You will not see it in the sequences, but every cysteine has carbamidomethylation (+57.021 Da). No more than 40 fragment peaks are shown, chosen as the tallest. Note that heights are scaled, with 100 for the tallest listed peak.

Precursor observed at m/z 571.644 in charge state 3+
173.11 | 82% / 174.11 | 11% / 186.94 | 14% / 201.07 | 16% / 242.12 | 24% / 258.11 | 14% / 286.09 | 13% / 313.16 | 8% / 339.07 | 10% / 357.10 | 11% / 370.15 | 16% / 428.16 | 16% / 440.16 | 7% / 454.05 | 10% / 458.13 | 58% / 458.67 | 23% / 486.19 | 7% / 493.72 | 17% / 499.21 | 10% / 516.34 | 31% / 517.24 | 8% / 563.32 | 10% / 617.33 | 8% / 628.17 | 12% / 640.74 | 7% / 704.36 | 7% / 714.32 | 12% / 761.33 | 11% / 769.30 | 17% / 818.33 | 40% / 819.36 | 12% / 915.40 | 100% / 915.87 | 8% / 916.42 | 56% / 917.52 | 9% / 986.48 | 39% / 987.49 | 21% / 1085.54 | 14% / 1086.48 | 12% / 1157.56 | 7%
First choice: SLGEVAAVAPGGSTPSGKK (almost certain, 99%)
Molecular formula: C73H125N21O26
Bonds covered: 11 of 18
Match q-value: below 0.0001
Protein match: ATPase AAA-2 (Tery_3380, Q10Z43)
Residues: 141-159
Explained peaks: 516.34: y5, 617.33: y6, 704.36: y7, 761.33: y8, 818.33: y9, 915.40: y10, 458.13: y10++, 986.48: y11, 493.72: y11++, 1085.54: y12, 201.07: b2, 258.11: b3, 486.19: b5, 628.17: b7, 370.15: b4-NH3, 173.11: a2, 517.24: y5 isotope, 819.36: y9 isotope, 987.49: y11 isotope, 1086.48: y12 isotope

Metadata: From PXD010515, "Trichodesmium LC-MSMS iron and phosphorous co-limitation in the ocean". The biological source of the sample is Trichodesmium erythraeum IMS101. Protease for the digest: trypsin. The measurements were made on Orbitrap Fusion. Fragment tolerance: 0.5 m/z.